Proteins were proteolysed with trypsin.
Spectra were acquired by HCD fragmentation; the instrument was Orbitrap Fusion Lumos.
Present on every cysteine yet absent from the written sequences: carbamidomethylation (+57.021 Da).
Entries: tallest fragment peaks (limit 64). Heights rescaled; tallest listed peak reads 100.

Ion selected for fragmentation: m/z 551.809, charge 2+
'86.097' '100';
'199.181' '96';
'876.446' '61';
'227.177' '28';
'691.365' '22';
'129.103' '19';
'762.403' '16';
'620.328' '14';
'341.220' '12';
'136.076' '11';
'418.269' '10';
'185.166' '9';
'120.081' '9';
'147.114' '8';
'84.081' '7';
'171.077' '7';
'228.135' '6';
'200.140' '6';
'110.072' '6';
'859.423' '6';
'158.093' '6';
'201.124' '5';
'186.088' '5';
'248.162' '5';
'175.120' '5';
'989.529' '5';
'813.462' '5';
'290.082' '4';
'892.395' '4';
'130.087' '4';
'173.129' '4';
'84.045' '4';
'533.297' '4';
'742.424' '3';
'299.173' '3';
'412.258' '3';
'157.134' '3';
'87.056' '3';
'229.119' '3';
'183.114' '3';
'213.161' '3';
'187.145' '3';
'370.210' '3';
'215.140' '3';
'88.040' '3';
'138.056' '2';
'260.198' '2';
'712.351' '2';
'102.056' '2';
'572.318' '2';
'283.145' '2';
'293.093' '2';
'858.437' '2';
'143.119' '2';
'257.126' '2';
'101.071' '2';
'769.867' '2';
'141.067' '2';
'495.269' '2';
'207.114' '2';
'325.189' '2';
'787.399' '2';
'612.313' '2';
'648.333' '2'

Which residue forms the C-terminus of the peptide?
K, that is, lysine.

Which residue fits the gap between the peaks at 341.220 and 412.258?
Here the gap is 71.038, a match for alanine (A) with its residue mass of 71.037.

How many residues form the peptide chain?
11 residues long.

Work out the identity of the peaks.
| m/z | ion |
|---|---|
| 86.097 | immonium L/I |
| 199.181 | a2 |
| 876.446 | y9 |
| 227.177 | b2 |
| 691.365 | y7 |
| 129.103 | y1-H2O |
| 762.403 | y8 |
| 620.328 | y6 |
| 341.220 | b3 |
| 418.269 | y4 |
| 147.114 | y1 |
| 84.081 | immonium K-NH3 |
| 228.135 | internal IN |
| 200.140 | internal IN-CO |
| 859.423 | y9-NH3 |
| 158.093 | internal NA-CO |
| 186.088 | internal NA |
| 248.162 | y2 |
| 989.529 | y10 |
| 130.087 | y1-NH3 |
| 533.297 | y5 |
| 299.173 | internal INA |
| 412.258 | b4 |
| 87.056 | immonium N |
| 187.145 | internal LT-CO |
| 370.210 | internal INAA |
| 215.140 | internal LT |
| 88.040 | immonium D |
| 858.437 | y9-H2O |
| 257.126 | internal NAA |
| 495.269 | y10++ |

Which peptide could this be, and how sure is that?
IINAASDGLTK, secure

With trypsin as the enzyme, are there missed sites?
None were missed.